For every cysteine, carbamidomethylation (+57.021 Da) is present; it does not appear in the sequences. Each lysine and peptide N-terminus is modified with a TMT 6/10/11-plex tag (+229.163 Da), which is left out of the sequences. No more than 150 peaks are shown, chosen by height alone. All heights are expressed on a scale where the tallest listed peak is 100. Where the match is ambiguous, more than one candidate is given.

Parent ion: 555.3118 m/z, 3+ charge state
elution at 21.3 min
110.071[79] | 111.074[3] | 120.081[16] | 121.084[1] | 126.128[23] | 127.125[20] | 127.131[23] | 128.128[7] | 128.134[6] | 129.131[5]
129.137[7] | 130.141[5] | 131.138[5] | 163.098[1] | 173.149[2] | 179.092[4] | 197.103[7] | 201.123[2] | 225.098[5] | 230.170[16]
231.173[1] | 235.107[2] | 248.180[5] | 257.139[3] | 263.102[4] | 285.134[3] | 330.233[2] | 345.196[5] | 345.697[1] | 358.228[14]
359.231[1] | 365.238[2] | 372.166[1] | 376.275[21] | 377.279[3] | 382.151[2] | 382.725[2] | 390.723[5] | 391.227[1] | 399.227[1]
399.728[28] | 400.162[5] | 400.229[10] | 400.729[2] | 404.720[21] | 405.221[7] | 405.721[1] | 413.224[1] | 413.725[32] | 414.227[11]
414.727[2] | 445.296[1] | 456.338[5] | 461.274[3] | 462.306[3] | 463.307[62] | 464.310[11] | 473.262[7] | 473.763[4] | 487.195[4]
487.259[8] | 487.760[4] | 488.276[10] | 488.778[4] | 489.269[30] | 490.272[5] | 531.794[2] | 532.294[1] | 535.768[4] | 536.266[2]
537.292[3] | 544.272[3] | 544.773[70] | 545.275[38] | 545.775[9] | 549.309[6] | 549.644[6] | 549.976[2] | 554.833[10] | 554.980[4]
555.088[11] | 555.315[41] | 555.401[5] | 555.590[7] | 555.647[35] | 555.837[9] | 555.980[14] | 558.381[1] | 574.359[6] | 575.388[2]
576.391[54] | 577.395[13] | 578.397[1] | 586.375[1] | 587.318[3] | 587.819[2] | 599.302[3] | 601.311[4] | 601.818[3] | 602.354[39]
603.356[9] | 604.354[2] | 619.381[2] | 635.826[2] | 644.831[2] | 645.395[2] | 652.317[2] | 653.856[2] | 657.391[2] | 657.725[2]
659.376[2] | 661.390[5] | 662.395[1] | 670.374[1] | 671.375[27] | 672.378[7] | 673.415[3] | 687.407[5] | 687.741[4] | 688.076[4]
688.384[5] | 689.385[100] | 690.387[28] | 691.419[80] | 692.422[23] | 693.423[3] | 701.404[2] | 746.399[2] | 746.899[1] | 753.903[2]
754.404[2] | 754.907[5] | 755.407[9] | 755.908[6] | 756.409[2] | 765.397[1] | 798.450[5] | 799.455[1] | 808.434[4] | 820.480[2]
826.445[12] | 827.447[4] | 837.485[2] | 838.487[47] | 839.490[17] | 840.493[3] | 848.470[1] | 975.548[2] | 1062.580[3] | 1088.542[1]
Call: QMISHFDLSK (high)
Mods: only the fixed ones; Molecular formula: C69[13C]8H124N16[15N]2O20S; Monoisotopic mass: 1662.9169 Da; Precursor mass error: -2.0 ppm; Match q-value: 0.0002; From protein: NAD-specific glutamate dehydrogenase (CTHT_0027020, G0S6V6); Species: Chaetomium thermophilum; Residues whose order the peaks leave open: none
Annotation:
- b_4, 689.39
- y_4, 691.42
- H immonium, 110.07
- b_7^2, 544.77
- y_2, 463.31
- y_3, 576.39
- y_5, 838.49
- p^3, 555.32
- b_3, 602.35
- b_7^2+i, 545.28
- p^3+i, 555.65
- b_5^2, 413.73
- b_2, 489.27
- b_4+i, 690.39
- b_4-H2O, 671.38
- tag reporter, 127.13
- y_4+i, 692.42
- tag reporter, 126.13
- y_1, 376.28
- b_5-H2O^2, 404.72
- tag reporter, 127.13
- y_5+i, 839.49
- F immonium, 120.08
- intact tag, 230.17
- p^3+2i, 555.98
- b_1, 358.23
- y_3+i, 577.40
- b_5, 826.45
- b_5^2+i, 414.23
- y_2+i, 464.31
- y_6^2, 488.28
- b_3+i, 603.36
- b_7^2+2i, 545.78
- b_6^2, 487.26
- SH-CO internal, 197.10
- tag reporter, 128.13
- b_4-H2O+i, 672.38
- tag reporter, 129.14
- b_5-H2O^2+i, 405.22
- tag reporter, 128.13
- p-H2O^3, 549.31
- a_3, 574.36
- p-H2O^3+i, 549.64
- a_4, 661.39
- tag reporter, 129.13
- tag reporter, 130.14
- b_2+i, 490.27
- tag reporter, 131.14
- a_5, 798.45
- SH internal, 225.10
- HFD internal, 400.16
- b_7-H2O^2, 535.77
- b_5+i, 827.45
- FD internal, 263.10
- b_6^2+i, 487.76
- b_8^2, 601.31
- SHFD internal, 487.20
- b_5-H2O, 808.43
- y_6^2+i, 488.78
- H immonium+i, 111.07
- HF internal, 285.13
- y_1+i, 377.28
- y_4+2i, 693.42
- HF-CO internal, 257.14
- y_5+2i, 840.49
- b_8^2+i, 601.82
- y_4-H2O, 673.42
- a_2, 461.27
- y_7, 1062.58
- b_5^2+2i, 414.73
- FD-CO internal, 235.11
- b_9^2, 644.83
- y_6, 975.55
- p-H2O^3+2i, 549.98
- y_7^2, 531.79
- y_5-H2O, 820.48
- a_1, 330.23
- b_9-H2O^2, 635.83
- IS internal, 201.12
- b_7-H2O^2+i, 536.27
- b_3+2i, 604.35
- y_9^2, 653.86
- a_4+i, 662.40
- y_3+2i, 578.40
- a_5+i, 799.46
- y_7^2+i, 532.29
- y_2-H2O, 445.30
- y_3-H2O, 558.38
- b_7, 1088.54
- b_5-H2O^2+2i, 405.72
- SHF internal, 372.17
- b_1+i, 359.23
- F immonium+i, 121.08
- intact tag+i, 231.17

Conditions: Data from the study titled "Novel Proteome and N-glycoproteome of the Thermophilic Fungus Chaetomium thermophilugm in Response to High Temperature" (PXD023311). The sample is from Thermochaetoides thermophila. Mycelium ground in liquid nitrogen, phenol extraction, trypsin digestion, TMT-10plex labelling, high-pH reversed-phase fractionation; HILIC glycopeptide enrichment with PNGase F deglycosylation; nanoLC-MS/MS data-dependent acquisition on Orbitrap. Experimental condition: strain: CGMCC 3.17990; material: mycelium; medium: CCM medium; time: 3 days growth; temperature: 30, 50 and 55 °C mixed in one TMT set; fraction: 15. Digestion protease: trypsin. Run on Q Exactive Plus, fragmented with HCD.